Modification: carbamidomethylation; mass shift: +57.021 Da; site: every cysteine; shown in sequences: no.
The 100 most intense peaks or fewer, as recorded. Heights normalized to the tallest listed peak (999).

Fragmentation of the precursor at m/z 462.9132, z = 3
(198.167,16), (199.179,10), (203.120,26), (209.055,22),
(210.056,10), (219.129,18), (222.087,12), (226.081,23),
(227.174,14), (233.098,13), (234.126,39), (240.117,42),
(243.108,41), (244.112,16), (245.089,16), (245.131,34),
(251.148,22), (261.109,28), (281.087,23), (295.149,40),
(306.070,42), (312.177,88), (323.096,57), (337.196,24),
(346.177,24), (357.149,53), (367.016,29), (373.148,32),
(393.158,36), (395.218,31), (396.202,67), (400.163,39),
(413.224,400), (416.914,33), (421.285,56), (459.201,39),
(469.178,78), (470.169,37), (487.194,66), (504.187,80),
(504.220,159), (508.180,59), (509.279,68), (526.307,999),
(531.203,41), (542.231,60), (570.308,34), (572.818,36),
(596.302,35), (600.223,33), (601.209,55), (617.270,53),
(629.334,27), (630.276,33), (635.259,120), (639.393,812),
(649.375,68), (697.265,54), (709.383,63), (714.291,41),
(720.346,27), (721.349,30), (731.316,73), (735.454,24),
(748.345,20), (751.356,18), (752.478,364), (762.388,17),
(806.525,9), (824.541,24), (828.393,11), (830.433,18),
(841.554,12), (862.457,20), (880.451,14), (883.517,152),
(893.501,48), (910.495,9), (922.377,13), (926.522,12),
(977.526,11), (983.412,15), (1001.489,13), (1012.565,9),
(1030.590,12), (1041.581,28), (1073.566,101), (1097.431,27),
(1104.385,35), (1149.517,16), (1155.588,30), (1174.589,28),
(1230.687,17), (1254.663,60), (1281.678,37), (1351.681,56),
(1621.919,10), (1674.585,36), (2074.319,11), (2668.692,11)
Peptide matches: {"NQNFMLIITHR": 0.99}
Elemental formula: C61H99N19O16S; Backbone bonds with an ion: 8 of 10; Protein match: FAS-associated factor 1 (Faf1, P54731); Observed mass: 1385.718 Da; Specificity: one end was not made by the enzyme; Residues whose order the peaks leave open: N1-Q2, H10-R11
Fragment assignments:
int(LI-CO)	199.179
b2-NH3	226.081
int(LI)	227.174
b2	243.108
b2 iso1	244.112
int(ML)	245.131
y2-NH3	295.149
y2	312.177
b3	357.149
int(NFM)	393.158
y3-H2O	395.218
y3-NH3	396.202
y3	413.224
b4-NH3	487.194
b4	504.220
y4-NH3	509.279
y4	526.307
y9(2+)	572.818
b5	635.259
y5	639.393
a6	720.346
b6-NH3	731.316
y6-NH3	735.454
b6	748.345
y6	752.478
y7	883.517
y8-H2O	1012.565
y8	1030.590

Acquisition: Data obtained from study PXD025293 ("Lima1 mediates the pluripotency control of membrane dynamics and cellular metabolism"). The analysed material came from Mus musculus. Sample details: treatment: proximity-dependent biotinylation of Lima1 interactors; extract: anti-biotin antibody enrichment of biotinylated peptides. The sample was digested using trypsin. MS/MS acquired on timsTOF Pro. Multiply charged fragments may be listed at their singly charged m/z, since the data were charge-deconvoluted.